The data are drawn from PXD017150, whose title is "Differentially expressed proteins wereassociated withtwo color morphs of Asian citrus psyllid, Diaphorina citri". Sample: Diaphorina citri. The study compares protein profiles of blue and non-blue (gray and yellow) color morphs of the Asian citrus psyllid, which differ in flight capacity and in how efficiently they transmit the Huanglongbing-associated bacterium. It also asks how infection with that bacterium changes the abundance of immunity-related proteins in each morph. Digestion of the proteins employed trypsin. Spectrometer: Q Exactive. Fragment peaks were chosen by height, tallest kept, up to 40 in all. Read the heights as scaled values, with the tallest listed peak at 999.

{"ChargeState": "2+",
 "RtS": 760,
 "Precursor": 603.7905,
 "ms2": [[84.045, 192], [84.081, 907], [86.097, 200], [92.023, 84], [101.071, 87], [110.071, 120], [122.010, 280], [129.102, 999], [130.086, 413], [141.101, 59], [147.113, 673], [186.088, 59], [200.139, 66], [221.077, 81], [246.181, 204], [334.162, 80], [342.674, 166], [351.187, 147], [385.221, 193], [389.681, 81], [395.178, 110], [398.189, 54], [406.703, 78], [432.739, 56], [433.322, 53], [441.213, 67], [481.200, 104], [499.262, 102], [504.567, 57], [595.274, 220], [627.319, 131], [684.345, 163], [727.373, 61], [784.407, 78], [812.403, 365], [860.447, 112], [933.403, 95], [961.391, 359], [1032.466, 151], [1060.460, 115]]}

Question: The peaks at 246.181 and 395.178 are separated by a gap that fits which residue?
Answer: Gap 148.997: cysteine (C) with methylthio (MMTS) blocking, residue mass 148.997.

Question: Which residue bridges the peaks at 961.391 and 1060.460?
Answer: A difference of 99.069 is observed; it matches valine (V), residue mass 99.068.

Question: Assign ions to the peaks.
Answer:
  147.113 y1
  246.181 y2
  395.178 y3
  385.221 b3
  499.262 b4
  627.319 b5
  684.345 b6
  342.674 b6 2+
  812.403 b7
  406.703 b7 2+
  961.391 b8
  481.200 b8 2+
  1060.460 b9
  129.102 y1-H2O
  130.086 y1-NH3
  1032.466 y9-H2O
  334.162 b6-NH3 2+
  398.189 b7-NH3 2+
  784.407 a7
  933.403 a8
  595.274 parent-NH3 2+
  186.088 int(QG)
  84.045 imm. Q-NH3
  84.081 imm. K-NH3
  86.097 imm. L/I
  101.071 imm. Q

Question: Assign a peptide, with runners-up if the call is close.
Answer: RLDNQGQC[Methylthio]VK
Est. probability: 0.99
Other possibilities: none

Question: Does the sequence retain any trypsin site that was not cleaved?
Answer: Count: 1. Location: after R1.

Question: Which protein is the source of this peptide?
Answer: Transforming growth factor-beta-induced protein ig-h3-like (LOC103508562, A0A3Q0IWB0), residues 209 to 218 (not unique: other genes encoding it, 1).